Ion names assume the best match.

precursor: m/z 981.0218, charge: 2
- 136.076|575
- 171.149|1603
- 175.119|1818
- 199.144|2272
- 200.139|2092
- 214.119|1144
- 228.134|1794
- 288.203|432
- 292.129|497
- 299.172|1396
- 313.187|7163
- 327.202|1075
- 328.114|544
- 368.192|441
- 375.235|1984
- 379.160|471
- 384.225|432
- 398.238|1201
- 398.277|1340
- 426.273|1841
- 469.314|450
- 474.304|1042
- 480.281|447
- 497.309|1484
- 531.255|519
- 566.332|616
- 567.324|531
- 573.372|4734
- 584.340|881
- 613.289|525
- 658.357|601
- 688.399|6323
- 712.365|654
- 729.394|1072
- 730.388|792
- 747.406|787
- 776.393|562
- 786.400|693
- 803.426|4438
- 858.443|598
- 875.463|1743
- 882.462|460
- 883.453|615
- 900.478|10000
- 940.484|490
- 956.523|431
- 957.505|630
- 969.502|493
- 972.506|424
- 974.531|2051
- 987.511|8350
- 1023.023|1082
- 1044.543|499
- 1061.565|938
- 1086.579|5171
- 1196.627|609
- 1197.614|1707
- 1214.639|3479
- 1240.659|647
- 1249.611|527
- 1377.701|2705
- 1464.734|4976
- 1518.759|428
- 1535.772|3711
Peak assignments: 175.119 y1 +R, 288.203 y2 +I, 375.235 y3 +S, 474.304 y4 +V, 573.372 y5 +V, 688.399 y6 +D, 803.426 y7 +N(deam), 900.478 y8 +P, 987.511 y9 +S, 1086.579 y10 +V, 1214.639 y11 +Q, 1377.701 y12 +Y, 1464.734 y13 +S, 1535.772 y14 +A, 199.144 b2 +VV, 313.187 b3 +N, 426.273 b4 +I, 497.309 b5 +A, 584.340 b6 +S, 747.406 b7 +Y, 875.463 b8 +Q, 974.531 b9 +V, 1061.565 b10 +S, 786.400 y7-17, 882.462 y8-18, 883.453 y8-17, 969.502 y9-18, 1196.627 y11-18, 1197.614 y11-17, 480.281 b5-17, 566.332 b6-18, 729.394 b7-18, 858.443 b8-17, 956.523 b9-18, 957.505 b9-17, 1044.543 b10-17, 171.149 a2, 398.277 a4, 469.314 a5, 972.506 prec-17(2+), 200.139 internal NI-28, 214.119 internal VN, 228.134 internal NI, 292.129 internal YQ, 299.172 internal NIA, 327.202 internal VNI, 328.114 internal PN(deam)D, 379.160 internal SYQ, 398.238 internal VNIA, 136.076 imm(Y)
Hits:
  VVNIASYQVSPN(deam)DVVSIR	0.98
Modifications: deamidation on N12; Calculated monoisotopic mass: 1960.0266 Da; Precursor error: +1.3 ppm; Bonds covered: 16 of 17; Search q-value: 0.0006; Neutral mass: 1960.029 Da

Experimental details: The sample: method: data-dependent acquisition. The sample was digested using trypsin. Precursors were fragmented using HCD.